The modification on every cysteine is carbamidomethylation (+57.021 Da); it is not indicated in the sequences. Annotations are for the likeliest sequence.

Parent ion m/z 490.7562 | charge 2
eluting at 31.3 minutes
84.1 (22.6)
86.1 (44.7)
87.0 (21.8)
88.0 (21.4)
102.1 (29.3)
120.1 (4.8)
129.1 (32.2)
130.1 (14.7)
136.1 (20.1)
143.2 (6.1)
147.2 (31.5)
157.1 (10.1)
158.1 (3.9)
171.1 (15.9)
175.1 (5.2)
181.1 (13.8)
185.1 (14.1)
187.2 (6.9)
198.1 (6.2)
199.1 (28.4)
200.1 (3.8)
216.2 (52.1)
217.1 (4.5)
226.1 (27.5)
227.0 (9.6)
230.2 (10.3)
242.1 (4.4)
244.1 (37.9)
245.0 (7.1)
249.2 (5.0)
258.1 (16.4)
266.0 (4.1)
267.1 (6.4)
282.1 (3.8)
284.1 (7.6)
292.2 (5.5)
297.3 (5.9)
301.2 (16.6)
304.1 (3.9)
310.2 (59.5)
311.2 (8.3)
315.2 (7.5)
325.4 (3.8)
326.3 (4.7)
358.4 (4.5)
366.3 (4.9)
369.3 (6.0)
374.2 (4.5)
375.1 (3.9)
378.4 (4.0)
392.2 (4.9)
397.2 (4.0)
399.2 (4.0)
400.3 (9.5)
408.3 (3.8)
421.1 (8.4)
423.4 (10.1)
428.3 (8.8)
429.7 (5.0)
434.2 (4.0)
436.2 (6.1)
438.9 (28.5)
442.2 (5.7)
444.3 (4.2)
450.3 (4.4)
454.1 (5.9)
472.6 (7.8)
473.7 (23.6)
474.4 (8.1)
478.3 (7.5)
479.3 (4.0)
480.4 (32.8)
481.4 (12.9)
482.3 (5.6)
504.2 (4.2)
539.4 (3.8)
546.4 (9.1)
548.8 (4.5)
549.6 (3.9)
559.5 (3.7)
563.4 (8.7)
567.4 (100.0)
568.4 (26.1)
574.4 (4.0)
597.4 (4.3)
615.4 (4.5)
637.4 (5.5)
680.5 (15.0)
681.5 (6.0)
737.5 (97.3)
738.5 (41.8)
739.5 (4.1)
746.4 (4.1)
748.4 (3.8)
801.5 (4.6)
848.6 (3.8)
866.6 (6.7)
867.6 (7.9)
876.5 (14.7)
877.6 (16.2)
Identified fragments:
- 86.1: imm L/I
- 129.1: y1-H2O
- 136.1: imm Y
- 147.2: y1
- 216.2: a2
- 226.1: b2-H2O
- 244.1: b2
- 292.2: y2-H2O
- 301.2: b3
- 310.2: y2
- 397.2: b4-NH3
- 423.4: y3
- 480.4: y4
- 481.4: y4 iso1
- 567.4: y5
- 568.4: y5 iso1
- 680.5: y6
- 681.5: y6 iso1
- 737.5: y7
- 738.5: y7 iso1
- 848.6: y8-H2O
Putative peptide: NEGISGLYK
Reliability: 99%
PTMs: none; Chemical formula: C43H69N11O15; Calculated monoisotopic mass: 979.4975 Da; Intensity explained: 51%; Bond coverage: 7 of 8; Protein match: 2-oxoglutarate/malate translocase OMT (OMT, A0A125YNC4); Protein positions: 77-85; Organism: Toxoplasma gondii; Precursor neutral mass: 979.498 Da; Order not shown by the fragments: N1-E2

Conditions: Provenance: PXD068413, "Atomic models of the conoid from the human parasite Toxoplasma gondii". The sample derives from Toxoplasma gondii. Protein cleavage by trypsin. Acquisition instrument: Orbitrap Eclipse. MS2 resolution: low (0.5 m/z tolerance).